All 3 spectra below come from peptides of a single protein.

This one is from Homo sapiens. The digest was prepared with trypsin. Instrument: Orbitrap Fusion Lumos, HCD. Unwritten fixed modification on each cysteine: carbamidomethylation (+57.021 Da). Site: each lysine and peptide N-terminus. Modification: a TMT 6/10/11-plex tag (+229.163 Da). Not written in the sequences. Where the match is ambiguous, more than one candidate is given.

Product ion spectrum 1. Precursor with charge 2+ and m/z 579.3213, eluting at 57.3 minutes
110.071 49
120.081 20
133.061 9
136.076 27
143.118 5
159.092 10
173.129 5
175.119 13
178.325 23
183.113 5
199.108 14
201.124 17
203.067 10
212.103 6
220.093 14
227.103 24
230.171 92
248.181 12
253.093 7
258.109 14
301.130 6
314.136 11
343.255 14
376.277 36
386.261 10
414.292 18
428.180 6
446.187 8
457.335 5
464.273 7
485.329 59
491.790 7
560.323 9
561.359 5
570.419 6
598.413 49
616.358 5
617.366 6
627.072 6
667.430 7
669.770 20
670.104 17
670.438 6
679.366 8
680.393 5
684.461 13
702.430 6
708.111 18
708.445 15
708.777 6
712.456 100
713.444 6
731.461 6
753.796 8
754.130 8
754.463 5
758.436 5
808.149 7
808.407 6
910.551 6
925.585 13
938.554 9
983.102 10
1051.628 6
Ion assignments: 133.061 y1 +N, 220.093 y2 +S, 446.187 y4 +PE, 343.255 b1 +L, 414.292 b2 +A, 485.329 b3 +A, 598.413 b4 +L, 712.456 b5 +N, 938.554 b7 +PE, 203.067 y2-NH3, 428.180 y4-H2O, 457.335 a3, 570.419 a4, 684.461 a5, 910.551 a7, 314.136 internal PES, 230.171 intact tag
Top candidate: LAALNPESN, 0.99

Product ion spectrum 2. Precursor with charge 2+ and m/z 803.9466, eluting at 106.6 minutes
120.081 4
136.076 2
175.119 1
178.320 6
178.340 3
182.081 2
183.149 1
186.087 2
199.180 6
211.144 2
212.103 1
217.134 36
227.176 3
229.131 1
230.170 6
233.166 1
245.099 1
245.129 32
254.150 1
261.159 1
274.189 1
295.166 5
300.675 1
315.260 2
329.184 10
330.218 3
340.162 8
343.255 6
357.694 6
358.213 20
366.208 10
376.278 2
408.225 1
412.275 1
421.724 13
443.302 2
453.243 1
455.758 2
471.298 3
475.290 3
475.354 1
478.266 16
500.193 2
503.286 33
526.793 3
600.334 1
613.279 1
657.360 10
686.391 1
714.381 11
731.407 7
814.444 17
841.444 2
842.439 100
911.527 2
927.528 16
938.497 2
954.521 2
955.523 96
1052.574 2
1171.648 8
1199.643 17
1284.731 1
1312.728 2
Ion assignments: 182.081 y1 +Y, 295.166 y2 +L, 343.255 b1 +L, 503.286 b2 +C, 600.334 b3 +P, 657.360 b4 +G, 714.381 b5 +G, 842.439 b6 +Q, 955.523 b7 +L, 1052.574 b8 +P, 1199.643 b9 +F, 1312.728 b10 +L, 938.497 b7-NH3, 315.260 a1, 475.290 a2, 814.444 a6, 927.528 a7, 1171.648 a9, 1284.731 a10, 183.149 internal LP-CO, 186.087 internal GQ, 199.180 internal LL-CO, 211.144 internal LP, 212.103 internal PGG, 217.134 internal PF-CO, 227.176 internal LL, 233.166 internal FL-CO, 245.129 internal PF, 261.159 internal FL, 340.162 internal PGGQ, 358.213 internal LPF, 453.243 internal PGGQL, 471.298 internal LPFL, 120.081 imm F, 136.076 imm Y, 230.170 intact tag
Top candidate: LCPGGQLPFLLY, 0.99

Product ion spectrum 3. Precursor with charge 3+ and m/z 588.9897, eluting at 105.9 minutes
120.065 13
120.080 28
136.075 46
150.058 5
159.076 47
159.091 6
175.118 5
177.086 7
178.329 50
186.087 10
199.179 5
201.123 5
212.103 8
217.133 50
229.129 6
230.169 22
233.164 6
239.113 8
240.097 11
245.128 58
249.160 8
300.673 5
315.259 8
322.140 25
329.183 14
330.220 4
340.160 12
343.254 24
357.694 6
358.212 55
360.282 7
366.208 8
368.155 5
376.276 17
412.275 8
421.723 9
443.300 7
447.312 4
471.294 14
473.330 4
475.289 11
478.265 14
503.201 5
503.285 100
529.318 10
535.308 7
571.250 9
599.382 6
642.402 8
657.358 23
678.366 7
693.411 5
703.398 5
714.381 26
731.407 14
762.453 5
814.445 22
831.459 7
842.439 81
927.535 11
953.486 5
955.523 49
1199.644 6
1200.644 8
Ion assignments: 120.065 y1 +T, 177.086 y2 +G, 343.254 b1 +L, 503.285 b2 +C, 657.358 b4 +PG, 714.381 b5 +G, 842.439 b6 +Q, 955.523 b7 +L, 1199.644 b9 +PF, 159.076 y2-H2O, 322.140 y3-H2O, 315.259 a1, 475.289 a2, 814.445 a6, 186.087 internal GQ, 212.103 internal PGG, 217.133 internal PF-CO, 245.128 internal PF, 340.160 internal PGGQ, 358.212 internal LPF, 471.294 internal LPFL, 120.080 imm F, 136.075 imm Y, 230.169 intact tag, 1200.644 b9 M+1
Top candidate: LCPGGQLPFLLYGT, 0.99

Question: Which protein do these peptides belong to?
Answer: Chloride intracellular channel protein 1 (CLIC1, O00299).

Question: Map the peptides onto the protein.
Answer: LCPGGQLPFLLY (58-69), LCPGGQLPFLLYGT (58-71), LAALNPESN (96-104).

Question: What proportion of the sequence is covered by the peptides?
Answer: 23 of 241 residues (10%).